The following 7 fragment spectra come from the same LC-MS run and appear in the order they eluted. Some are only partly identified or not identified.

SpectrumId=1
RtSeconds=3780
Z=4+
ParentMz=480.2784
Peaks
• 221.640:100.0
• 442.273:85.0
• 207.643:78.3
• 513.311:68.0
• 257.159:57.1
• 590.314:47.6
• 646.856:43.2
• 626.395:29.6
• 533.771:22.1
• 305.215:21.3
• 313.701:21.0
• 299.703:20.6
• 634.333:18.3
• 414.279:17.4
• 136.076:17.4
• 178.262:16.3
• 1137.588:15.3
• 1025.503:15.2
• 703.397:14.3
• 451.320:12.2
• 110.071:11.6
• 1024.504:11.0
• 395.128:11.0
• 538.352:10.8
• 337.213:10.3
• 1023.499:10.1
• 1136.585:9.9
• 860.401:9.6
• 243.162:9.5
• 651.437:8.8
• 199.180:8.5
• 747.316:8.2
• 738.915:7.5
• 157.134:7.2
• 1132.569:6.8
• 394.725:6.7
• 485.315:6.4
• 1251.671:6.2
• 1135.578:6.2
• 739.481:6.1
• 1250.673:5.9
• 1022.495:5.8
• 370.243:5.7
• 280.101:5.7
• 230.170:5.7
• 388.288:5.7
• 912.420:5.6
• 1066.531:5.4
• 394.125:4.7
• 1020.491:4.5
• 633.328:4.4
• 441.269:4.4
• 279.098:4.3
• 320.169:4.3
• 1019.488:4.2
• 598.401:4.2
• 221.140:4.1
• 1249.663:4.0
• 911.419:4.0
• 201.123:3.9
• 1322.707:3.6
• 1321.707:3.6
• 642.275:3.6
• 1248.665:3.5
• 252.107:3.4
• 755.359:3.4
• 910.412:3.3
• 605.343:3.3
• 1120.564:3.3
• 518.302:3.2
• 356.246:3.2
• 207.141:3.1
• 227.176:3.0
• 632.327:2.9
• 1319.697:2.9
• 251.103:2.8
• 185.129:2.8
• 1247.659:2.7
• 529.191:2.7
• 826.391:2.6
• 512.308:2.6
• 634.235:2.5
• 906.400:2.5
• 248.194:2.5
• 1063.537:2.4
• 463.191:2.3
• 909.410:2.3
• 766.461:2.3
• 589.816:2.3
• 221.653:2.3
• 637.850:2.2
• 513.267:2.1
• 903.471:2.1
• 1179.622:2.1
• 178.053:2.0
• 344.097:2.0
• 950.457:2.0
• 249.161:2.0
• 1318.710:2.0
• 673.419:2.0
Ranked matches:
1. (+304.21)-HALIIYDDLSK(+304.21), carrying a sodium ion in place of a proton (+21.982 Da) at an undetermined site (confidence 0.90)
Fragment matches: imm H = 110.071, imm Y = 136.076, int. AL-CO = 157.134, int. AL = 185.129, int. LI-CO = 199.180, int. LS = 201.123, b1++ = 221.640, int. LI = 227.176, int. D(+21.98)L = 251.103, b2++ = 257.159, int. YD = 279.098, whole tag = 305.215, b3++ = 313.701, b4++ = 370.243, y4++ = 394.725, a1+ = 414.279, b1+ = 442.273, y1+ = 451.320, a2+ = 485.315, b2+ = 513.311, int. IYDD(+21.98) = 529.191, y6++ = 533.771, y2+ = 538.352, y7++ = 590.314, a3+ = 598.401, b3+ = 626.395, b8++ = 634.333, y8-H2O++ = 637.850, y8++ = 646.856, y3+ = 651.437, y9++ = 703.397, y10++ = 738.915, b4+ = 739.481, y5+ = 903.471, y6+ = 1066.531, y7+ = 1179.622

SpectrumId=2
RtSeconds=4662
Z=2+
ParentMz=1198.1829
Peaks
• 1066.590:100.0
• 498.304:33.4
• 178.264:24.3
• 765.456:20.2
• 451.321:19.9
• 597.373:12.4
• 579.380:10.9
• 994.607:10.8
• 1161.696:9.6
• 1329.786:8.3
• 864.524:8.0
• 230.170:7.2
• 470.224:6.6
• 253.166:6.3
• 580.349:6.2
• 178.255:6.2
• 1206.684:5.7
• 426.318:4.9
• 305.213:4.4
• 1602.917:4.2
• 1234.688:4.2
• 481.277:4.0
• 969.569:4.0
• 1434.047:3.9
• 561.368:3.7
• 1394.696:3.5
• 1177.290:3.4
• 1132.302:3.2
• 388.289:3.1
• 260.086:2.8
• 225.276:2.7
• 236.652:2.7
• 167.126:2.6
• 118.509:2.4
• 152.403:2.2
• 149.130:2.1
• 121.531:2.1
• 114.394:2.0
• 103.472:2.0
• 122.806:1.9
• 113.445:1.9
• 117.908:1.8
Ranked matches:
1. LRLDVPISGDPAPTVVWQK(+304.21) (confidence 0.90)
Molecular formula: C104[13C]7H180N26[15N]2O30
Calculated monoisotopic mass: 2394.3596 Da
Error: -3.5 ppm
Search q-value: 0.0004
Source protein: Myosin-binding protein C, cardiac-type (Mybpc3, O70468)
Protein positions: 663-681
Fragment matches: b2-NH3+ = 253.166, int. SGD = 260.086, whole tag = 305.213, y1+ = 451.321, int. PISGD = 470.224, b4-NH3+ = 481.277, b4+ = 498.304, y2-H2O+ = 561.368, y2+ = 579.380, b5-NH3+ = 580.349, b5+ = 597.373, y3+ = 765.456, y4+ = 864.524, b10+ = 1066.590, y7+ = 1161.696, a12+ = 1206.684, b12+ = 1234.688, y9+ = 1329.786

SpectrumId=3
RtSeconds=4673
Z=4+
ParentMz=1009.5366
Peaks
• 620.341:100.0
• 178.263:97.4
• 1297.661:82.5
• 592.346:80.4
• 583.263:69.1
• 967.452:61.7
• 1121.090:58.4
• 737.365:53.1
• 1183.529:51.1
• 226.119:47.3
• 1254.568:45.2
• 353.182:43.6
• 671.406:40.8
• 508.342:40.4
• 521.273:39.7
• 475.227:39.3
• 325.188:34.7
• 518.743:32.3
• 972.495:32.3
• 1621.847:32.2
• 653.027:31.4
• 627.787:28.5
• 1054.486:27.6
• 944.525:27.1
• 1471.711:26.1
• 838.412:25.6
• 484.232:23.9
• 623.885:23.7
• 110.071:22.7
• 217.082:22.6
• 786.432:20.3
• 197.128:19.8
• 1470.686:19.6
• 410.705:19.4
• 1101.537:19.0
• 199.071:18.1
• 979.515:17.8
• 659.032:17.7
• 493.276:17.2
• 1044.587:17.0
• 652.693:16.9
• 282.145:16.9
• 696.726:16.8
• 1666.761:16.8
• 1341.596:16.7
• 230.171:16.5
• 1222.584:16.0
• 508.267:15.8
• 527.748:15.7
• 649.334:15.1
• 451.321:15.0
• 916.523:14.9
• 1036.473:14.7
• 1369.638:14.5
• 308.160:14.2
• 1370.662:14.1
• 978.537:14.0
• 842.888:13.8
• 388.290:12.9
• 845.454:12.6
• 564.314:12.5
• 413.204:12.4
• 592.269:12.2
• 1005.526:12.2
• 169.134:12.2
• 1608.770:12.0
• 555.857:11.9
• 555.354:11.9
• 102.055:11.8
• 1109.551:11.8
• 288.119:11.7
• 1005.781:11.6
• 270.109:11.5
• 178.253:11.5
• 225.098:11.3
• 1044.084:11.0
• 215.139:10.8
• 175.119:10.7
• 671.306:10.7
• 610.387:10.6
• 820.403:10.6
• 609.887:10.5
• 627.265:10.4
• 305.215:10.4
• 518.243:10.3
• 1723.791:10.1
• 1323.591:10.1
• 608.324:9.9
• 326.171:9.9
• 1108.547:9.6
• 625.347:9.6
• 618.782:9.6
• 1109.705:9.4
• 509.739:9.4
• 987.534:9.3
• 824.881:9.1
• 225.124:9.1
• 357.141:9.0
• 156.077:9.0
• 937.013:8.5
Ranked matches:
1. (+304.21)-C(+57.02)VIK(+304.21)HPNGTQETILLNHTFNETQIEWFR selected as M+1 (confidence 0.70)
2. (+304.21)-C(+57.02)VIK(+304.21)HPNGTQETILLN(+0.98)HTFNETQIEWFR (confidence 0.15)
Either deamidation, or the instrument picked a heavier isotope.
Source protein: Aconitate hydratase, mitochondrial (Aco2, Q99KI0)
Protein positions: 740-767
Fragment matches, assuming the first: imm E = 102.055, imm H = 110.071, y1+ = 175.119, whole tag = 305.215, y3+ = 508.267, b4++ = 555.354, b4++ iso1 = 555.857, b2+ = 564.314, b5++ = 623.885, b11++ = 937.013, b12-H2O++ = 978.537, y7+ = 979.515, b12++ = 987.534, b13++ = 1044.084, b13++ iso1 = 1044.587, y8+ = 1108.547, y8+ iso1 = 1109.551, b4+ = 1109.705, y9+ = 1222.584, y10+ = 1369.638, y11+ = 1470.686

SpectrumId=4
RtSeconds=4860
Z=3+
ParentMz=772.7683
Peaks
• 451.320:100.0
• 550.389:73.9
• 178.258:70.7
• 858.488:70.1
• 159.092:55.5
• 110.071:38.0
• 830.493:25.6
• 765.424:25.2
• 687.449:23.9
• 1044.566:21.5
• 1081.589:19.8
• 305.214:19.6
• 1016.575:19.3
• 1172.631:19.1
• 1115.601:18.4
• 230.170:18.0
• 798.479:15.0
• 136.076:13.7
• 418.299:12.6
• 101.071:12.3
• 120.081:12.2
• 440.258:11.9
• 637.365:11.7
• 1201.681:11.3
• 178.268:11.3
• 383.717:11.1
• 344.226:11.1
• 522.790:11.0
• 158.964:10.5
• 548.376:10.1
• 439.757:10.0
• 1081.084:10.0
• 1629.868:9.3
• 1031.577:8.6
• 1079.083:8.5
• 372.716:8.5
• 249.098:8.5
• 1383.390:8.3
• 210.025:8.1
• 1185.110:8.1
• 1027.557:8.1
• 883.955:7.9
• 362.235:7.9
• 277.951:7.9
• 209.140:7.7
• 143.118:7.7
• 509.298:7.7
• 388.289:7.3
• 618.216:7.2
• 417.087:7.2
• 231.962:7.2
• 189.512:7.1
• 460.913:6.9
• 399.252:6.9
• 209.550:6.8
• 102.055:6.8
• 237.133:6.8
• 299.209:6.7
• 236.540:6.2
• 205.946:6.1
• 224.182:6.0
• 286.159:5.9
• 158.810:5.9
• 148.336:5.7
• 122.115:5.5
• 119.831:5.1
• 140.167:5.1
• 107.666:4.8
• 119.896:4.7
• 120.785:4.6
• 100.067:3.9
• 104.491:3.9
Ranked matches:
1. (+304.21)-LED(-18.01)TLWAGLTDQHVK(+304.21) (confidence 0.40)
2. (+304.21)-LE(-18.01)DTLWAGLTDQHVK(+304.21) (confidence 0.25)
3. (+304.21)-LEDT(-18.01)LWAGLTDQHVK(+304.21) (confidence 0.25)
The peaks do not settle the modification site.
Source protein: 3-ketoacyl-CoA thiolase, mitochondrial (Acaa2, Q8BWT1)
Protein positions: 144-158
Fragment matches, assuming the first: imm Q = 101.071, imm E = 102.055, imm H = 110.071, imm W = 159.092, int. HV-CO = 209.140, int. HV = 237.133, whole tag = 305.214, y3++ = 344.226, b1+ = 418.299, y1+ = 451.320, y2+ = 550.389, y3+ = 687.449, y4-NH3+ = 798.479, a5+ = 830.493, b5+ = 858.488, b13++ = 883.955, a6+ = 1016.575, y6+ = 1031.577, b6+ = 1044.566, b7+ = 1115.601, b8+ = 1172.631, y8+ = 1201.681, b12+ = 1629.868

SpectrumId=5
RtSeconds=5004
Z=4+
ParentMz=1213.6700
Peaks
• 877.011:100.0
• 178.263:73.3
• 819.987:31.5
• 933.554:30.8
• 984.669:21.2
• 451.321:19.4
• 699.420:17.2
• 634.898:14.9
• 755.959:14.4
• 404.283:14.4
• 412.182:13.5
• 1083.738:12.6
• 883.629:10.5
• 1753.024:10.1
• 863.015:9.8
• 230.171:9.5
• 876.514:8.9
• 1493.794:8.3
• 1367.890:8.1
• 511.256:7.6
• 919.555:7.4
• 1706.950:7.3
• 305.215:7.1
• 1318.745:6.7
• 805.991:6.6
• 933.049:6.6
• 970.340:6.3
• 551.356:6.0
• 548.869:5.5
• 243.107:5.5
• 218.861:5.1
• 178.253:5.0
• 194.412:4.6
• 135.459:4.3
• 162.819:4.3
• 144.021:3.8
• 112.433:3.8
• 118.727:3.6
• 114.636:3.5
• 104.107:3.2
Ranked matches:
1. (+304.21)-VFLK(+304.21)GDELQNIPGEQVTEEQFTDEQGNIVTK(+304.21)K(+304.21) selected as M+1 (confidence 0.30)
2. (+304.21)-VFLK(+304.21)GDELQNIPGEQVTEEQFTDEQ(+0.98)GNIVTK(+304.21)K(+304.21) (confidence 0.20)
3. (+304.21)-VFLK(+304.21)GDELQNIPGEQ(+0.98)VTEEQFTDEQGNIVTK(+304.21)K(+304.21) (confidence 0.20)
4. (+304.21)-VFLK(+304.21)GDELQNIPGEQVTEEQ(+0.98)FTDEQGNIVTK(+304.21)K(+304.21) (confidence 0.20)
Either deamidation, or the instrument picked a heavier isotope.
Source protein: Isoform Mu7 of Ankyrin-1 (Ank1, Q02357-7)
Protein positions: 70-101
Fragment matches, assuming the first: int. QN = 243.107, whole tag = 305.215, b1+ = 404.283, int. PGEQ = 412.182, y1+ = 451.321, int. PGEQV = 511.256, b4++ = 548.869, b2+ = 551.356, b6++ = 634.898, b7++ = 699.420, b8++ = 755.959, b9++ = 819.987, b10++ = 877.011, y2+ = 883.629, b11++ = 933.554, y3+ = 984.669, y4+ = 1083.738, y7+ = 1367.890, b10+ = 1753.024

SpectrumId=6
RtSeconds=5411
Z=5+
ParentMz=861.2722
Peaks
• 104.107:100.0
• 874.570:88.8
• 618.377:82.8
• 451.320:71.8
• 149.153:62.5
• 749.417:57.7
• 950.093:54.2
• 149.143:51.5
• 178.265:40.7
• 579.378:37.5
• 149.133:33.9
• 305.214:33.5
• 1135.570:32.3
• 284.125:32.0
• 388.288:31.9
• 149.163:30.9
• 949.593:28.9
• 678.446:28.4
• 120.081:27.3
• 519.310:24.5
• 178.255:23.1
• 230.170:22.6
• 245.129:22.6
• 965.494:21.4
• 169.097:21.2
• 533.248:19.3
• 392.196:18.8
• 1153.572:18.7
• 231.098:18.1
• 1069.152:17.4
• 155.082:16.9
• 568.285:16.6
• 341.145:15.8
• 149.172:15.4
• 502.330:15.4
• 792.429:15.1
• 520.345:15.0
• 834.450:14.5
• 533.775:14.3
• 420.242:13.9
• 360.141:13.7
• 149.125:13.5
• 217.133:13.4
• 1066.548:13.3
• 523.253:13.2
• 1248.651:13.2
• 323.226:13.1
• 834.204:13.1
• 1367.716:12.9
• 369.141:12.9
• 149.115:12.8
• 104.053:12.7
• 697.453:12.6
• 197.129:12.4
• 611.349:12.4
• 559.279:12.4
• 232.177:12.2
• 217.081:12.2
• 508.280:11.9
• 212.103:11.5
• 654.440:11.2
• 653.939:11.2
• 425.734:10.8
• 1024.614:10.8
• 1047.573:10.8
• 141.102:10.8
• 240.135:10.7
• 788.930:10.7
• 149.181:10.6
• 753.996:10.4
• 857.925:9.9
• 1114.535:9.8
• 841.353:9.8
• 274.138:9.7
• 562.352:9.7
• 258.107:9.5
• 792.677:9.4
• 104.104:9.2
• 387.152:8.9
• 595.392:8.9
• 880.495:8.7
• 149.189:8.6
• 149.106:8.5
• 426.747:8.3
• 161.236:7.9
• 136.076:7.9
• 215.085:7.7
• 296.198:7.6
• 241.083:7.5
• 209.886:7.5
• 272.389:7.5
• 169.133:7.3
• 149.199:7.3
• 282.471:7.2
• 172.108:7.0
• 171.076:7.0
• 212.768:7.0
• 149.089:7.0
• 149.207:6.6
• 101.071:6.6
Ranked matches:
1. (+304.21)-DVVMTDTSITEEQAGPGEPAAPFFISK(+304.21)PVVQK(+304.21) selected as M+1 (confidence 0.98)
Molecular formula: C175[13C]21H313N39[15N]6O59S
Calculated monoisotopic mass: 4300.3123 Da
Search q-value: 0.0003
Source protein: Titin (Ttn, A2ASS6)
Protein positions: 1063-1094
Fragment matches: imm Q = 101.071, imm M = 104.053, imm F = 120.081, int. GPG = 212.103, int. PAA = 240.135, int. PGE = 284.125, int. PVV = 296.198, whole tag = 305.214, int. GPGE = 341.145, int. TEE = 360.141, int. EEQ-H2O = 369.141, int. EEQ = 387.152, int. PFF = 392.196, b1+ = 420.242, y1+ = 451.320, b2+ = 519.310, int. PGEPAA = 523.253, y2-NH3+ = 562.352, y2+ = 579.378, b3+ = 618.377, y6++ = 653.939, y6++ iso1 = 654.440, y3+ = 678.446, y7++ = 697.453, b4+ = 749.417, y8++ = 753.996, y5+ = 874.570, y11++ = 949.593, y11++ iso1 = 950.093, b6+ = 965.494, int. PFFISK(+304.21) = 1024.614, b7+ = 1066.548, y14++ = 1069.152, b8-H2O+ = 1135.570, b8+ = 1153.572, b9-H2O+ = 1248.651, b10+ = 1367.716

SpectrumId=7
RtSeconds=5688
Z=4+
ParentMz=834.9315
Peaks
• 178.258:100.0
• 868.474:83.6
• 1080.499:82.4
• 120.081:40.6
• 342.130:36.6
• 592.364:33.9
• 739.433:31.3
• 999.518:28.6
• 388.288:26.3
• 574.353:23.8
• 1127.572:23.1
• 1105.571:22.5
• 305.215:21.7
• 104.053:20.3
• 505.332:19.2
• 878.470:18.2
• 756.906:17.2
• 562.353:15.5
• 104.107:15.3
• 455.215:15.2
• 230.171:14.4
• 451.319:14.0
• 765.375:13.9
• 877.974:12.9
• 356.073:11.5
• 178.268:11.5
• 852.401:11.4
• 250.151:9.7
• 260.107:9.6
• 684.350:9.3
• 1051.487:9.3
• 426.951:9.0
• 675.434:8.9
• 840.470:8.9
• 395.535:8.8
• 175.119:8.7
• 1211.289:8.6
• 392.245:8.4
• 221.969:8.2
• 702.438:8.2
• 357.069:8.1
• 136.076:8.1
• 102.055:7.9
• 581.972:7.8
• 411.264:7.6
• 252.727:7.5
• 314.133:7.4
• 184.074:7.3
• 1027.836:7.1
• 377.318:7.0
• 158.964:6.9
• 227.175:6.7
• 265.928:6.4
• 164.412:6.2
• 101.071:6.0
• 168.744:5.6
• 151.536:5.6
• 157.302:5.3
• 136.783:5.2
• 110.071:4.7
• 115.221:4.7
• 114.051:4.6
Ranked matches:
1. (+304.21)-SLSFEMQPDELLEK(+304.21)PMSPMQYAR selected as M+1 (confidence 0.99)
Molecular formula: C135[13C]14H237N31[15N]4O44S3
Calculated monoisotopic mass: 3334.6897 Da
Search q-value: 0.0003
Source protein: Influenza virus NS1A-binding protein homolog (Ivns1abp, Q920Q8)
Protein positions: 336-358
Fragment matches: imm Q = 101.071, imm E = 102.055, imm M = 104.053, imm F = 120.081, imm Y = 136.076, y1+ = 175.119, int. LL = 227.175, int. MQ = 260.107, whole tag = 305.215, int. PDE = 342.130, b1+ = 392.245, int. PDEL = 455.215, b2+ = 505.332, int. EK(+304.21) = 562.353, b3-H2O+ = 574.353, b3+ = 592.364, int. LEK(+304.21) = 675.434, b4+ = 739.433, y10++ = 756.906, y6+ = 765.375, y7+ = 852.401, b5+ = 868.474, y12++ = 877.974, y12++ iso1 = 878.470, b6+ = 999.518, y9+ = 1080.499, b7+ = 1127.572

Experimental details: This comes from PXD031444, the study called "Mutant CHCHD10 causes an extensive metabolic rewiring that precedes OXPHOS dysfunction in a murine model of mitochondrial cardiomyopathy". The sample was sourced from Mus musculus. Sample conditions: material: heart. Proteolysis was carried out with trypsin. MS/MS on Orbitrap Fusion Lumos, fragmentation by HCD.